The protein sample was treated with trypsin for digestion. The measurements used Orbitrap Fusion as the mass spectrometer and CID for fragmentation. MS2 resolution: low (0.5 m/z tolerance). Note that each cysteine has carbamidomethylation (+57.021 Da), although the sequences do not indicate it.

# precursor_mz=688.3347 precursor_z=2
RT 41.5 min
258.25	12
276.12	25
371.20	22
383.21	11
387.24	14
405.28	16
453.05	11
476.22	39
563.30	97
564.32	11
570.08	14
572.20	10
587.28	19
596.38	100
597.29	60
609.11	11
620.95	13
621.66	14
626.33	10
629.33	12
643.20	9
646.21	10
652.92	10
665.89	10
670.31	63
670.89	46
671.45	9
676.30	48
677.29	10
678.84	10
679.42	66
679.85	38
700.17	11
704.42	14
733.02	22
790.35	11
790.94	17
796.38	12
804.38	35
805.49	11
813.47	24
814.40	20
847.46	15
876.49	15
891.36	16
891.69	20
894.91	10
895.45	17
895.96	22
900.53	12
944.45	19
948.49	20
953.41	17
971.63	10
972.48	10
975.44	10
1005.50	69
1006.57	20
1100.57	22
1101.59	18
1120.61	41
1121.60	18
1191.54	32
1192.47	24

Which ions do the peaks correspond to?
276.12 → y2 +EK
405.28 → y3 +E
476.22 → y4 +A
563.30 → y5 +S
676.30 → y6 +L
804.38 → y7 +Q
891.36 → y8 +S
948.49 → y9 +G
1005.50 → y10 +G
1120.61 → y11 +D
1191.54 → y12 +A
596.38 → y12++
652.92 → y13++ +L
371.20 → b4
572.20 → b7 +GGS
813.47 → b9 +QL
900.53 → b10 +S
971.63 → b11 +A
1100.57 → b12 +E
387.24 → y3-H2O
796.38 → b9-NH3
953.41 → b11-H2O
679.42 → parent-H2O++
564.32 → y5 M+1
677.29 → y6 M+1
805.49 → y7 M+1
1006.57 → y10 M+1
1101.59 → b12 M+1
1121.60 → y11 M+1
1192.47 → y12 M+1

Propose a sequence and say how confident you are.
ALADGGSQLSAEEK
Confidence: 0.99

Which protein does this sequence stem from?
UBA domain-containing protein (AB1Y20_004553, A0AB34IX26), residues 196 to 209.

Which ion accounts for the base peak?
That peak, m/z 596.38, is y12++: the last 12 residues (ADGGSQLSAEEK), charge 2+.

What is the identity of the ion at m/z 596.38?
m/z 596.38 = y12++; the last 12 residues (ADGGSQLSAEEK), charge 2+.